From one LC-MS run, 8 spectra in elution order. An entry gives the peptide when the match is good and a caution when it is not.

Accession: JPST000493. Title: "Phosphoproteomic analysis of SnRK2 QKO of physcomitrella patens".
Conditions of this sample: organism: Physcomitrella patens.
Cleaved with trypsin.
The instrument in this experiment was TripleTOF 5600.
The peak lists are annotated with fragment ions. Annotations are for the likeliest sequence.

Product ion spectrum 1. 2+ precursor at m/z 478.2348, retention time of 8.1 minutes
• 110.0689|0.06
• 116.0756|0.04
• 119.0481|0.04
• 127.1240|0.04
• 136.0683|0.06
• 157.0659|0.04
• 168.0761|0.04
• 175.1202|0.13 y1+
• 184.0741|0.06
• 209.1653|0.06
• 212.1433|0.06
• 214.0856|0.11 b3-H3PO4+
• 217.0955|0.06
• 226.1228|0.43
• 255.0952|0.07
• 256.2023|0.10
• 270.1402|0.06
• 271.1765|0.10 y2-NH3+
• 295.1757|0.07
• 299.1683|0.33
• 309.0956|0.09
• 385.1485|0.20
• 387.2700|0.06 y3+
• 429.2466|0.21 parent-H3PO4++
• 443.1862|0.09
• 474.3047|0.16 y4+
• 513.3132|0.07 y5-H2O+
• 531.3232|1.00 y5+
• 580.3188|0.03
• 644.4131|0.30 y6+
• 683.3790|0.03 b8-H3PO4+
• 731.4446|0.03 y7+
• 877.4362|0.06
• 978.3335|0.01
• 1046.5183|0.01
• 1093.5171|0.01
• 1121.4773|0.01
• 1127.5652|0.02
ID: S[+79.9663]GSLGSVLR - highly likely, 90%; SGS[+79.9663]LGSVLR - less likely, 5%
Calculated monoisotopic mass: 954.4536 Da | Residues whose order the peaks leave open: S1-G2, V7-L8

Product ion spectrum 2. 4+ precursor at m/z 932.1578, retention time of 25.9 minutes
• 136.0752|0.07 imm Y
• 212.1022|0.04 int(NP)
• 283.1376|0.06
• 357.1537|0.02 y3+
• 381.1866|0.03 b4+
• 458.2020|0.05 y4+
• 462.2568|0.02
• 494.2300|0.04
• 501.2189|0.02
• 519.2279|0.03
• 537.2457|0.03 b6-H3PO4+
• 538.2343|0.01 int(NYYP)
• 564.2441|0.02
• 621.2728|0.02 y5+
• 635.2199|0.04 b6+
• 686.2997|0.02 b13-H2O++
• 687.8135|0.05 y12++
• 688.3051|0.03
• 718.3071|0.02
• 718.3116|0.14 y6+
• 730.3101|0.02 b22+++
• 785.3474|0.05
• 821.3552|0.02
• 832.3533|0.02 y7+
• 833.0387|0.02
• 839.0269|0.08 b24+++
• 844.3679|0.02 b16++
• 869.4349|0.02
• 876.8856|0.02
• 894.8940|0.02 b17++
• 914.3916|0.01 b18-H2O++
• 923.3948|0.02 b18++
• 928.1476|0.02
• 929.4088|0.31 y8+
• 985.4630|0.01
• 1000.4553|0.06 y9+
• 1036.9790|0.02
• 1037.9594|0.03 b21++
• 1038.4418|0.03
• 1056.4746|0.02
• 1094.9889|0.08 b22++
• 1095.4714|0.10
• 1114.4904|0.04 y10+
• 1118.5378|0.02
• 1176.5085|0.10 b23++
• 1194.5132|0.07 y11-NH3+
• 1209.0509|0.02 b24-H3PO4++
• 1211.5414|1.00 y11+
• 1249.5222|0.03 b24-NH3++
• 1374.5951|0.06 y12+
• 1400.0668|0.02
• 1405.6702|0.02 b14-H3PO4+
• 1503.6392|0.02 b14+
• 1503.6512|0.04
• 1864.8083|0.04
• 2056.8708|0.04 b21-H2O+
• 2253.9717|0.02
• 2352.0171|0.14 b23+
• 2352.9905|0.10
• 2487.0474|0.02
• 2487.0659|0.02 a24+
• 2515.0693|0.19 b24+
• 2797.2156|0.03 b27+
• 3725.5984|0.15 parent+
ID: TAAHSS[+79.9663]PPRGPSYNPSTGGTANYYPNAPNPYTSNH - more likely than not, 75%; TAAHS[+79.9663]SPPRGPSYNPSTGGTANYYPNAPNPYTSNH - less likely, 20%

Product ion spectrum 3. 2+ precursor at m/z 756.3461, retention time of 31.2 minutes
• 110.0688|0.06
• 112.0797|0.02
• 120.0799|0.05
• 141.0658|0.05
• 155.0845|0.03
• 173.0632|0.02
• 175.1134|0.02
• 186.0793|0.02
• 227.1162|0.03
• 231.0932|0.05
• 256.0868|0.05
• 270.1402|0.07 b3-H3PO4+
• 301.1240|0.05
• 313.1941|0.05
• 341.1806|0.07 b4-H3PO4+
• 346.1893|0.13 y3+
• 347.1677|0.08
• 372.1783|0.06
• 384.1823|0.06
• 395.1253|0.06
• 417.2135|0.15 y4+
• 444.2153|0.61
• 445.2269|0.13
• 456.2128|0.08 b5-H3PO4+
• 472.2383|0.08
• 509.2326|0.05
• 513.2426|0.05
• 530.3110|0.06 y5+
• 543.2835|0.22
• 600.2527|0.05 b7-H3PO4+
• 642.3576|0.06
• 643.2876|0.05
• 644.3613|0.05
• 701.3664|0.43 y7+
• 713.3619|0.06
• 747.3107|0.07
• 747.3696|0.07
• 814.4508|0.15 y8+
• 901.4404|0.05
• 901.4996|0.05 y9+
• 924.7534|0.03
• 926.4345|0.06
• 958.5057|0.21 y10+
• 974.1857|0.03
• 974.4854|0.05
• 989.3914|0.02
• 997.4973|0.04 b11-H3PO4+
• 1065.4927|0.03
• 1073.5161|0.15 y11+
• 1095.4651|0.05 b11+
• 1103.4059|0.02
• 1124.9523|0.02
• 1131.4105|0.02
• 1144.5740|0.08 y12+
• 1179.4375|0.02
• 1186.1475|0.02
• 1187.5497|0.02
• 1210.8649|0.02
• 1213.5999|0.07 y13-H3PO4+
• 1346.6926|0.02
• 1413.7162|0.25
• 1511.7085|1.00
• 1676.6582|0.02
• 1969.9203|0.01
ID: SLS[+79.9663]ADGSLGNLAGNR - about even, 50%; S[+79.9663]LSADGSLGNLAGNR - about even, 50%

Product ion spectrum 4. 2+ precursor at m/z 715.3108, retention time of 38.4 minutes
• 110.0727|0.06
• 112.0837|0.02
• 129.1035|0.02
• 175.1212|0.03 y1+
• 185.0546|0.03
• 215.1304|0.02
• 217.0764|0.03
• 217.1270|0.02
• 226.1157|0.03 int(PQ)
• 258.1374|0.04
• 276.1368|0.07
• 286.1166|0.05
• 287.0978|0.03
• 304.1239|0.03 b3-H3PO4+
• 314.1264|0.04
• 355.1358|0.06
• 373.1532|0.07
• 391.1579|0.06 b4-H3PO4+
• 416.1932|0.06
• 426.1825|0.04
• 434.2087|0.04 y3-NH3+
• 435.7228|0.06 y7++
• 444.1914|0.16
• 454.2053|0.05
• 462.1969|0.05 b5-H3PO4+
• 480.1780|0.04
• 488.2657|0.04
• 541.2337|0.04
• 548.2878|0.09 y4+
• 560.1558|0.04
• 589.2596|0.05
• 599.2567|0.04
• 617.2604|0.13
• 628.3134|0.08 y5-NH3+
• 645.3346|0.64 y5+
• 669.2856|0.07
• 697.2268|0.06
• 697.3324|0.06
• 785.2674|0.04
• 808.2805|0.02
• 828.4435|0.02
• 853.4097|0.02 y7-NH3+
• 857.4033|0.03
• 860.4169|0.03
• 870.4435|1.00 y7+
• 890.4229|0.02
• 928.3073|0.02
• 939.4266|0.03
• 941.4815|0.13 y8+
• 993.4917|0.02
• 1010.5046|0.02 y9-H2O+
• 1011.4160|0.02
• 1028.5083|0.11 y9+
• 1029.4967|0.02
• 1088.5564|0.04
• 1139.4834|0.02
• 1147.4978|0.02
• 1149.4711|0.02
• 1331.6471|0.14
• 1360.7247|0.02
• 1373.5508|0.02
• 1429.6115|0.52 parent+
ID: SS[+79.9663]FSAPQPPFER - about even, 55%; S[+79.9663]SFSAPQPPFER - about even, 40%

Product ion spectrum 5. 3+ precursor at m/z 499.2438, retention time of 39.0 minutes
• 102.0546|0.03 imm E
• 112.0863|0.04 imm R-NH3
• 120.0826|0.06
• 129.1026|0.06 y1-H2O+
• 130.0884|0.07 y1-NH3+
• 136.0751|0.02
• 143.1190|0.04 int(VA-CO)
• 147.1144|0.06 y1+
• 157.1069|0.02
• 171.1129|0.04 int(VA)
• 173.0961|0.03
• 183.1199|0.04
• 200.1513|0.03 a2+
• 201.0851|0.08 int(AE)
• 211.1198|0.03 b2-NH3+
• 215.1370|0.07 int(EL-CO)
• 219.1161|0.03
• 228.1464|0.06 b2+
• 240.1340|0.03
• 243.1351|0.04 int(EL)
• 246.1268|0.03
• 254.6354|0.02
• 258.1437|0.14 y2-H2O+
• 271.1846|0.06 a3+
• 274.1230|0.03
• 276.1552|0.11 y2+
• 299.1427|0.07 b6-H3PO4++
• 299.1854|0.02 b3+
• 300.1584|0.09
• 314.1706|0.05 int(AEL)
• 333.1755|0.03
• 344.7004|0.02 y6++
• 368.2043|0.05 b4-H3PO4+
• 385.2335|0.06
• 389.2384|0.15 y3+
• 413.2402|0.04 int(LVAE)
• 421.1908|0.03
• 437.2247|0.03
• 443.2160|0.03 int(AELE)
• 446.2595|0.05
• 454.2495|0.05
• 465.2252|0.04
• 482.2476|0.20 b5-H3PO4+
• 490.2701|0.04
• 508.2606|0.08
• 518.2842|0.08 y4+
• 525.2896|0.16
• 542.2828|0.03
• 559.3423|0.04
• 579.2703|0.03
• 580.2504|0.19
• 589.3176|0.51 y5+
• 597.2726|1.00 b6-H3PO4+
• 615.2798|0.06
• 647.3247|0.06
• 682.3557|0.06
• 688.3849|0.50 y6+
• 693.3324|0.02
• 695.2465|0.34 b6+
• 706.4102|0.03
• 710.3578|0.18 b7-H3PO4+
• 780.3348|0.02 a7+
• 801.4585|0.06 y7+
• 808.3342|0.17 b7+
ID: RAAS[+79.9663]NDLVAELEK - almost certain, 99%
Calculated monoisotopic mass: 1494.7079 Da | Residues whose order the peaks leave open: R1-A2, S4-D6

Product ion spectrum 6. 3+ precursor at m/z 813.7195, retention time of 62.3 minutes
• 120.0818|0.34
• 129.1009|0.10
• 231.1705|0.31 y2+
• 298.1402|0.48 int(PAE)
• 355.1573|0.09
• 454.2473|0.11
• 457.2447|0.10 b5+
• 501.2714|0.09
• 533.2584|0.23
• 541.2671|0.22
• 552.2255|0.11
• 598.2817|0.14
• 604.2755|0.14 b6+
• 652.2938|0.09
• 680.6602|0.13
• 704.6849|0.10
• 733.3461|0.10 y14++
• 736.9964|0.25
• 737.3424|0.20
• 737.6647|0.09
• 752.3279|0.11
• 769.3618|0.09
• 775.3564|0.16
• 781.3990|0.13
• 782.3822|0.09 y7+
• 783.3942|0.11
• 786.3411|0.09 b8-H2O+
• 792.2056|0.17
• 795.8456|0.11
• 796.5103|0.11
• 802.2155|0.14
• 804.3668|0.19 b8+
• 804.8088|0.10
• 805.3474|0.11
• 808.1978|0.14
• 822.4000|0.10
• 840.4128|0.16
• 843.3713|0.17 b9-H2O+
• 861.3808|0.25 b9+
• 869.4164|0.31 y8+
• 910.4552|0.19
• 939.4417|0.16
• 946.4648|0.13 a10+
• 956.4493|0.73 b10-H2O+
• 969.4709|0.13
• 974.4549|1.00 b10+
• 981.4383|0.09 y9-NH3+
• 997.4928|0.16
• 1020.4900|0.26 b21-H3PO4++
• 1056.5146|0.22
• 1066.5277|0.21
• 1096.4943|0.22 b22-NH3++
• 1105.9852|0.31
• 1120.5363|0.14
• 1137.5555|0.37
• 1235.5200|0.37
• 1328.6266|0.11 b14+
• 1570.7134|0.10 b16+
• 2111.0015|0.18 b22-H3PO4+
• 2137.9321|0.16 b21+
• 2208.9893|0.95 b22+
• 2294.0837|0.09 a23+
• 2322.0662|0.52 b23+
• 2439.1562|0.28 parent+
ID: LGTNAM[+15.9949]AEGLPAEGLESKGS[+79.9663]QAIV - more likely than not, 70%; LGTNAM[+15.9949]AEGLPAEGLES[+79.9663]KGSQAIV - less likely, 20%

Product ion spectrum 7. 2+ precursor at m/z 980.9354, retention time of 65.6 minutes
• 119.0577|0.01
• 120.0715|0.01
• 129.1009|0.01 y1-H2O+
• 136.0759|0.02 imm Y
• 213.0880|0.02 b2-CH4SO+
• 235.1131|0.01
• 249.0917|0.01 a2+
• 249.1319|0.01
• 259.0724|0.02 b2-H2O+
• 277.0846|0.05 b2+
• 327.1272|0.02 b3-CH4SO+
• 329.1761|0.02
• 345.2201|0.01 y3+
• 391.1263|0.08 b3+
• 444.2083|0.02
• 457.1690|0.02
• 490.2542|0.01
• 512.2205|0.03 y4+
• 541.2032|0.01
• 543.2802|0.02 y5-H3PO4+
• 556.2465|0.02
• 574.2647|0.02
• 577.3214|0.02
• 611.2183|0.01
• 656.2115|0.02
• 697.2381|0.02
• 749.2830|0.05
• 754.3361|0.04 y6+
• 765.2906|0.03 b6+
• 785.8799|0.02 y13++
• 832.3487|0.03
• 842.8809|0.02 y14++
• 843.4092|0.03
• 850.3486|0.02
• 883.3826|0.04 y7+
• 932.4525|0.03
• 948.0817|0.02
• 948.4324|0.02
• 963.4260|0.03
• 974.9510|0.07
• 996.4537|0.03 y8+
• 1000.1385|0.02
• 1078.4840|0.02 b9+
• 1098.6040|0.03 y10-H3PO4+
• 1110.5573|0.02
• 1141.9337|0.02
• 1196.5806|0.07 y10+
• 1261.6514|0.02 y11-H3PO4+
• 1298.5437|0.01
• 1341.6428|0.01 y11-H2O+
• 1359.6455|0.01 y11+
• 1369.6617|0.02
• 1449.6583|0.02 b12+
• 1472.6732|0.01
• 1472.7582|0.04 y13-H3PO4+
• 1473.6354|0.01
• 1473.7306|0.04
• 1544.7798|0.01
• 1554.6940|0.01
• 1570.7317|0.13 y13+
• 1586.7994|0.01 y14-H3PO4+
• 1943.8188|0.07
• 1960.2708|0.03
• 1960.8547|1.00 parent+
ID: M[+15.9949]ENPNYSLLEIES[+79.9663]PTK - highly likely, 95%
Calculated monoisotopic mass: 1959.8537 Da | Residues whose order the peaks leave open: M1-E2, P4-N5, S7-L8, I11-E12, P14-K16

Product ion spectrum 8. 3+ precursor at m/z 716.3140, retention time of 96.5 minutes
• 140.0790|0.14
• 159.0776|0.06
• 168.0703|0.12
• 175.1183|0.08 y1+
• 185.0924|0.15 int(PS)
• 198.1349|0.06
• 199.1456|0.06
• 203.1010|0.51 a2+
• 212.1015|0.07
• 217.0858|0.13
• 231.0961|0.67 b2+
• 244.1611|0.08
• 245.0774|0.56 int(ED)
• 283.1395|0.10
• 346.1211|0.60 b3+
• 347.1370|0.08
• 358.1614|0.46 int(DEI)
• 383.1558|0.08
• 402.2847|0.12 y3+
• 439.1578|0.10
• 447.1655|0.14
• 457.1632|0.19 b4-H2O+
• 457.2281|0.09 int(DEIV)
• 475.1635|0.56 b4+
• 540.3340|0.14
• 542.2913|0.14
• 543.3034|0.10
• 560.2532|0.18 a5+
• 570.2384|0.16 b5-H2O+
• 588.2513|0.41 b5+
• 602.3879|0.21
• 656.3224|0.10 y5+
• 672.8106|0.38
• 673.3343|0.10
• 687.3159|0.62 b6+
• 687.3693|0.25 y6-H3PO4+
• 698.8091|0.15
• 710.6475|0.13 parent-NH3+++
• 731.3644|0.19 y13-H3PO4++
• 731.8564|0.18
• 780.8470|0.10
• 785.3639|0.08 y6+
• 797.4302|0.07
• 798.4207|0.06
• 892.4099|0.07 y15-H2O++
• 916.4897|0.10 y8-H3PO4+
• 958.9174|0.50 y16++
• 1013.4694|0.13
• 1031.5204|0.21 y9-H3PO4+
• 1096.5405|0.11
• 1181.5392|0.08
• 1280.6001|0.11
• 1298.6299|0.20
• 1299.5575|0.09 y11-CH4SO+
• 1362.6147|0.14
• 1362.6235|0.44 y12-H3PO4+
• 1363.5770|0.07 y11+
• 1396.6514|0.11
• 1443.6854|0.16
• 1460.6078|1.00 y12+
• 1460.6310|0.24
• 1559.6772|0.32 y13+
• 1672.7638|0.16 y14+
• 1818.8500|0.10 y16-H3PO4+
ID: TEDEIVPSM[+15.9949]DTQESS[+79.9663]VKR - about even, 55%; TEDEIVPSM[+15.9949]DTQES[+79.9663]SVKR - about even, 40%